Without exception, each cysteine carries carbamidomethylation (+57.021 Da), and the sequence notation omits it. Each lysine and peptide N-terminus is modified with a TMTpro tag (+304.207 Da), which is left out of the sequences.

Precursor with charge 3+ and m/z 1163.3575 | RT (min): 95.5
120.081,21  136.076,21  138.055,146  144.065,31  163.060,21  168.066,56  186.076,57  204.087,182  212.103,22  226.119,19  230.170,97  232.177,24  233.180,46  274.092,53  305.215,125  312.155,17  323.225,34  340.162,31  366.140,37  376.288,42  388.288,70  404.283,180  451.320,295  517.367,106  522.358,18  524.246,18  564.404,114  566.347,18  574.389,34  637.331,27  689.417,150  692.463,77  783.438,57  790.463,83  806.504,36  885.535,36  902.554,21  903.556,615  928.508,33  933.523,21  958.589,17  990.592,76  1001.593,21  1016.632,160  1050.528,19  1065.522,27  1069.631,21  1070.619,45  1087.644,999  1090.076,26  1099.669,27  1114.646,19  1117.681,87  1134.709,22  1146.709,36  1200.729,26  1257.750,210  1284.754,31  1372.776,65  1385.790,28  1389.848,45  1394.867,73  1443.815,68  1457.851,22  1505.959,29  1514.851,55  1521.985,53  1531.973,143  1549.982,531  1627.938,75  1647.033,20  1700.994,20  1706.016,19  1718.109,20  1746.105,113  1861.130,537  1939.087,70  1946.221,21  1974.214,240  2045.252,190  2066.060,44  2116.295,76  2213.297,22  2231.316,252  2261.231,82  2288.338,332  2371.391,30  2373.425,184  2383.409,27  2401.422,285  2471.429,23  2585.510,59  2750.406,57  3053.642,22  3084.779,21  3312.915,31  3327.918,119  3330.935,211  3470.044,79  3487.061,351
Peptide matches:
1. VLGDTLLTKPVDIAADGLPSPNQLK 99%
Modifications: only the fixed ones; Calculated mass: 3487.0483 Da; Intensity explained: 74%; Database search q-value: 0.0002; Protein match: 1-phosphatidylinositol 4,5-bisphosphate phosphodiesterase gamma-1 (Plcg1, P10686); Species: Rattus norvegicus; Observed mass: 3487.051 Da; Stretches of unproven order: none
Ion assignments: internal PN = 212.103, intact tag = 305.215, internal PVD = 312.155, internal PNQ = 340.162, a1 = 376.288, b1 = 404.283, y1 = 451.320, b2 = 517.367, internal PSPNQ = 524.246, y2 = 564.404, b3 = 574.389, internal PSPNQL = 637.331, b4 = 689.417, y3 = 692.463, b5 = 790.463, y4 = 806.504, b6-18 = 885.535, b6 = 903.556, y6 = 990.592, b7 = 1016.632, y7-18 = 1069.631, y7-17 = 1070.619, y7 = 1087.644, b8-18 = 1099.669, b8 = 1117.681, y8 = 1200.729, y9 = 1257.750, b20-17^2+ = 1284.754, y10 = 1372.776, y11 = 1443.815, y22^2+ = 1457.851, y12 = 1514.851, a9 = 1521.985, b9-18 = 1531.973, b9 = 1549.982, y13 = 1627.938, b10 = 1647.033, a11 = 1718.109, b11 = 1746.105, b12 = 1861.130, y16 = 1939.087, a13 = 1946.221, b13 = 1974.214, b14 = 2045.252, b15 = 2116.295, b16-18 = 2213.297, b16 = 2231.316, b17 = 2288.338, y17 = 2371.391, a18 = 2373.425, b18-18 = 2383.409, b18 = 2401.422, b20 = 2585.510, y24 = 3084.779

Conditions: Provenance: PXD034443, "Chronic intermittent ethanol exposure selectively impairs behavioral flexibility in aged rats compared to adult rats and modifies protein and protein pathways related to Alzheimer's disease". Sample from Rattus norvegicus. Conditions of this sample: material: hippocampus; time: young adult (8 weeks old at start); tmt mix: ethanol gavage and water gavage rats; fraction: 12. The proteins underwent trypsin digestion. MS used: Q Exactive HF.